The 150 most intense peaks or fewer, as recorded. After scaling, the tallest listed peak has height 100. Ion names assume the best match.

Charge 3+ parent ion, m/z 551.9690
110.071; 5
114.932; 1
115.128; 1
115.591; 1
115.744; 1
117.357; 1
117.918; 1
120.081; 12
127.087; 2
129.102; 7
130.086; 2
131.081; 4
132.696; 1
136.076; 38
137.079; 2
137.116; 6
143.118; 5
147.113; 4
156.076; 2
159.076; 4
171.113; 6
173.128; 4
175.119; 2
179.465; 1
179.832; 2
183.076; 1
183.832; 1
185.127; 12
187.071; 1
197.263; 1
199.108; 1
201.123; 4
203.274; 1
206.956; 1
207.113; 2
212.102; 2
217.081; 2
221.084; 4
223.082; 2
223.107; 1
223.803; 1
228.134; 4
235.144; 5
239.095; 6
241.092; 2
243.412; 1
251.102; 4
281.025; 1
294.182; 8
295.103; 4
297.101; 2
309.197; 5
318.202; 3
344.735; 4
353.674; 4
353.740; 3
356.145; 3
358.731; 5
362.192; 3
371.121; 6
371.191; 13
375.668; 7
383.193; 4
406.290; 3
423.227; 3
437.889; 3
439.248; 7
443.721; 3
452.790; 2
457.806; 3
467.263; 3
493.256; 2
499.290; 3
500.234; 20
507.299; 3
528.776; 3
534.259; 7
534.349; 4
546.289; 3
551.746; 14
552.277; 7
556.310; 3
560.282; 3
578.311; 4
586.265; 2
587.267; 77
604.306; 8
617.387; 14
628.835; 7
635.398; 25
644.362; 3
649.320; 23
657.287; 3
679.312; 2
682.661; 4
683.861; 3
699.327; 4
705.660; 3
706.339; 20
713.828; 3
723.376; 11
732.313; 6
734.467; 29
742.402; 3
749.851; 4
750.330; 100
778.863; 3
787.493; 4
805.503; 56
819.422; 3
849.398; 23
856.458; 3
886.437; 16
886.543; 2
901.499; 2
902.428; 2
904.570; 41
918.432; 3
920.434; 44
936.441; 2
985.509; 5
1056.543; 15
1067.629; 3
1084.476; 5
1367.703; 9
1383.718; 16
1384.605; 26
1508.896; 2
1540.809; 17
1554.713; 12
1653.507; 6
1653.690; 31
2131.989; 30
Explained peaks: 185.127: y1, 371.191: y3, 500.234: y4, 587.267: y5, 750.330: y6, 375.668: y6++, 849.398: y7, 920.434: y8, 406.290: b4, 534.349: b5, 635.398: b6, 318.202: b6++, 734.467: b7, 805.503: b8, 904.570: b9, 452.790: b9++, 1067.629: b10, 732.313: y6-H2O, 902.428: y8-H2O, 617.387: b6-H2O, 309.197: b6-H2O++, 358.731: b7-H2O++, 787.493: b8-H2O, 546.289: p-NH3+++, 143.118: int(LG-CO), 159.076: int(AD-CO), 171.113: int(LG), 173.128: int(TV-CO), 187.071: int(AD), 201.123: int(TV), 217.081: int(SE), 223.107: int(YS-CO), 228.134: int(VQ), 251.102: int(YS), 136.076: imm Y, 137.079: imm Y isotope
Likeliest peptide: K[Label:13C(6)15N(2)]LGVQTVAVYSEADR[Label:13C(6)15N(4)] (99%)
PTMs: a heavy SILAC label on K1 and a heavy SILAC label on R15
Monoisotopic mass: 1652.8853 Da
Share of listed intensity explained: 53%
Protein: Methylcrotonoyl-CoA carboxylase subunit alpha, mitochondrial (MCCC1, Q96RQ3)
Taxon: Homo sapiens

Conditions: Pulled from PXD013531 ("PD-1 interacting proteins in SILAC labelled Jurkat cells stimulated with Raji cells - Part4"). The material is from Homo sapiens. Conditions of this sample: strain: Jurkat T cells with heavy-labelled Raji B cells; material: PD-1-OST affinity-purified complexes from cell lysate; extract: Strep-Tactin affinity purification. Digestion of the proteins employed trypsin. Analysis was carried out on Orbitrap Fusion Lumos. The peak lists were processed by MaxQuant, which moves fragments of known charge to their 1+ m/z.